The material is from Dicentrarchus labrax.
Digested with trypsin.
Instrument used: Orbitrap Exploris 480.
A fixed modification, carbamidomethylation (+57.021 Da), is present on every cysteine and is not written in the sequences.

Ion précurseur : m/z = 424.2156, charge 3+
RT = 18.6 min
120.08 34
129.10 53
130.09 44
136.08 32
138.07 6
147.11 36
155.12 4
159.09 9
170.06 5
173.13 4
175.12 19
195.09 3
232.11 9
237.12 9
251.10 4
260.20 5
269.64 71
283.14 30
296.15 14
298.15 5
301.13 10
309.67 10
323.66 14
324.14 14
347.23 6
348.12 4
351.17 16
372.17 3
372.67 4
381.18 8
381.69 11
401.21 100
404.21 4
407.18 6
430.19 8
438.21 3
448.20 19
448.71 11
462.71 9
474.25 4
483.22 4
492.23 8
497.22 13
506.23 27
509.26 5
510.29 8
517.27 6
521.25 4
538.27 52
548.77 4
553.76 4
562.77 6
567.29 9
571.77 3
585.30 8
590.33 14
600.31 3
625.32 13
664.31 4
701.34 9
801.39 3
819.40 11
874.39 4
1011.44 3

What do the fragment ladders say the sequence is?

Precursor m/z 424.2156 at 3+ works out to 1269.625 Da neutral mass.

The y series goes from the C-terminus, and its starting value is water plus a proton (19.018):
y1 147.11: +128.09 = K
y2 260.20: +113.09 = L/I
y3 347.23: +87.03 = S
y4 510.29: +163.06 = Y
y5 625.32: +115.03 = D
y7 819.40: +194.08 = a mass that would fit G + H
Step from the final y ion to the whole peptide (MH+): 451.23 = a gap, not read here

In the b series, reading runs from the N-terminus and begins at a proton (1.007):
b2 324.14: +323.13 = a mass that would fit H + W
b4 509.26: +185.12 = a mass that would fit G + K
b 1011.44: +502.18 = a gap, not read here
From the final b ion to the full peptide (MH+, water subtracted): 241.18 = a mass that would fit K + L/I

b 324.14 plus y 819.40 differs from the neutral mass plus two protons by 128.10 = K
b 509.26 plus y 819.40 differs from the neutral mass plus two protons by 57.02 = G
b 509.26 plus y 625.32 differs from the neutral mass plus two protons by 137.06 = H

The steps fix [323.13 Da]KGHDYSLK, where a mass stands for residues that they leave open. L = Leu or Ile.

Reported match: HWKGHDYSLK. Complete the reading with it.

- HW: calculated 323.138, observed 323.13
Whole peptide: calculated 1269.625 Da, measured 1269.625.

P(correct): 99%
Marked peaks: 129.10 -> y1-H2O, 130.09 -> y1-NH3, 136.08 -> immonium Y, 147.11 -> y1, 159.09 -> immonium W, 260.20 -> y2, 296.15 -> a2, 323.66 -> b5++, 324.14 -> b2, 347.23 -> y3, 372.17 -> b6-H2O++, 381.18 -> b6++, 381.69 -> y6++, 462.71 -> b7++, 474.25 -> y8++, 497.22 -> b8-H2O++, 506.23 -> b8++, 509.26 -> b4, 510.29 -> y4, 553.76 -> b9-H2O++, 562.77 -> b9++, 567.29 -> y9++, 625.32 -> y5, 801.39 -> y7-H2O, 819.40 -> y7, 1011.44 -> b8